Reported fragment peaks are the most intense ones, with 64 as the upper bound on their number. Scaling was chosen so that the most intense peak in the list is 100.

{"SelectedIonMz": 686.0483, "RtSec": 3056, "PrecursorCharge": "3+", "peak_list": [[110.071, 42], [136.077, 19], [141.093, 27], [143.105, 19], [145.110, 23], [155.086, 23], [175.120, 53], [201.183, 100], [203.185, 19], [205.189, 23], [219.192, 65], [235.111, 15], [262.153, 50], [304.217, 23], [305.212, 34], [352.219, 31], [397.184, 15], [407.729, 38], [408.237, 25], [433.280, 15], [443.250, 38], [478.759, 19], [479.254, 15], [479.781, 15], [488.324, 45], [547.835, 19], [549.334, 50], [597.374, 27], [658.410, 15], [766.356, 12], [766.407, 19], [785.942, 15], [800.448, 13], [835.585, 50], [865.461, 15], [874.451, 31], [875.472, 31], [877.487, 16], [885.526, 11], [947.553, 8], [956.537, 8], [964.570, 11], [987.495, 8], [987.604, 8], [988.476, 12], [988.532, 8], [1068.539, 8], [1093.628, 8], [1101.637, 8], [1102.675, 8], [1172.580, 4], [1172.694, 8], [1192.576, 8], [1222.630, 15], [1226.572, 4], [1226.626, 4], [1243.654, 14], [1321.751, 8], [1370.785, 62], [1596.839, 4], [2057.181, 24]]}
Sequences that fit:
  (itraq8)-LMHQAALLGQALQDSR	90%
Mods: an iTRAQ 8-plex tag on the N-terminus; Molecular formula: C81[13C]7H150N27[15N]O26S; Monoisotopic mass: 2055.1202 Da; Mass error: +1.4 ppm; Cleavages seen: 7 of 15; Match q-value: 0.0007; Protein match: Thioredoxin reductase 1, cytoplasmic (TXNRD1, Q16881); Protein positions: 219-234; Organism: Homo sapiens; Observed mass: 2055.123 Da
Matched peaks: 175.120 -> y1, 262.153 -> y2, 549.334 -> b2, 110.071 -> imm H, 407.729 -> b4++, 443.250 -> b5++, 305.212 -> tag ion, 874.451 -> y8, 478.759 -> b6++, 658.410 -> a3, 956.537 -> b6

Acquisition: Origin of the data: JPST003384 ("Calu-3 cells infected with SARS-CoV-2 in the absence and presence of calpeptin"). In terms of species, the sample is from Homo sapiens. Recorded for this sample: strain: Calu-3; material: cells. Protease: trypsin. The peptides were measured on TripleTOF 5600.